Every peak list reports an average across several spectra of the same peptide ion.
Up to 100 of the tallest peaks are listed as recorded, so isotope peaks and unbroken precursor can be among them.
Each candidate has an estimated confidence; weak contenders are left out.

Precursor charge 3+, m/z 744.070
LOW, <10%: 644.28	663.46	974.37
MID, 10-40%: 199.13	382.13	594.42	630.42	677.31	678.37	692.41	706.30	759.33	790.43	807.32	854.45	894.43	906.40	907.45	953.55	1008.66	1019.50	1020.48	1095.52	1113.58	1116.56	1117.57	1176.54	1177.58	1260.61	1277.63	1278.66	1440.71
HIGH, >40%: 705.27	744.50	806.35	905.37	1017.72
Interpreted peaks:
| m/z | ion |
|---|---|
| 630.42 | y12-H2O²⁺ |
| 663.46 | b13²⁺ |
| 677.31 | b7 |
| 705.27 | y6 |
| 706.30 | y6 13C |
| 790.43 | b8 |
| 806.35 | y7 |
| 807.32 | y7 13C |
| 905.37 | y8 |
| 906.40 | y8 13C |
| 953.55 | b9 |
| 1008.66 | y19-H2O²⁺ |
| 1017.72 | y19²⁺ |
| 1176.54 | y11 |
| 1177.58 | y11 13C |
| 1260.61 | y12-NH3 |
| 1277.63 | y12 |
| 1278.66 | y12 13C |
| 1440.71 | y13 |
Sequences that fit:
1. VPPNGLVLYTGTIVTEDGKEK, high
Calculated monoisotopic mass: 2229.1893 Da | Share of listed intensity explained: 60% | Backbone bonds with an ion: 8 of 20

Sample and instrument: Source species: Zea mays. The technique used to fragment the peptides was HCD. Fragment m/z values are accurate only to about 0.5.